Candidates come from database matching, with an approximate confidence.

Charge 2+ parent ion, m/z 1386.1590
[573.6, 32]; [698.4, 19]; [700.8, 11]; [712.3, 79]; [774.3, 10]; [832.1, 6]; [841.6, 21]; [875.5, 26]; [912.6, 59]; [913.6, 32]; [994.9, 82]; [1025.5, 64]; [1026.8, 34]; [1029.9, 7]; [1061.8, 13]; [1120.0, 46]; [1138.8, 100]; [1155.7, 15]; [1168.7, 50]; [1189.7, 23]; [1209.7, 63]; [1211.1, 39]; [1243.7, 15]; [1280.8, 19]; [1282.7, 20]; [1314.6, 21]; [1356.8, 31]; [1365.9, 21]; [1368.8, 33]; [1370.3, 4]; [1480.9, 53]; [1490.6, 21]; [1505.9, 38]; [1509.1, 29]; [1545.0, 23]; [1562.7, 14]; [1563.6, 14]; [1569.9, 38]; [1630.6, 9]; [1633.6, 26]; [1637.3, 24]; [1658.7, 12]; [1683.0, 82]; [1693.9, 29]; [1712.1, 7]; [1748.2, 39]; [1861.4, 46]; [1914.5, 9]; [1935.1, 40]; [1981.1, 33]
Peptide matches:
  LM(ox)AESTGLELSDEVAALLAEDVC(cam)YR: 90%
Modified residues: oxidation on M2 and carbamidomethylation on C23; Elemental formula: C117H191N29O44S2; Calculated monoisotopic mass: 2770.3041 Da; Mass error: -0.2 ppm; Matched intensity: 35%; Cleavages seen: 9 of 24; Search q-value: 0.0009; Organism: Homo sapiens; Order not fixed by the main ion series: L1-L10, S11-D12, E13-V14, D21-R25
Peak annotations:
712.3	y5
841.6	y6
912.6	y7
1025.5	y8
1138.8	y9
1209.7	y10
1280.8	y11
1509.1	y13
1061.8	b10
1562.7	b15
1693.9	y15-NH3
1545.0	b15-H2O
913.6	y7 iso1
1563.6	b15 iso1

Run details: The sample comes from Homo sapiens. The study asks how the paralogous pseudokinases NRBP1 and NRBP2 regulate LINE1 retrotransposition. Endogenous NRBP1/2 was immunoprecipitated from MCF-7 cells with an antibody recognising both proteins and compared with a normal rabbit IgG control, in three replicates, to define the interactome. Recorded for this sample: strain: MCF-7; material: cells; extract: immunoprecipitate, in-gel trypsin digest. Protein digestion was performed with trypsin. Low-resolution MS/MS; allow 0.5 m/z on fragment masses.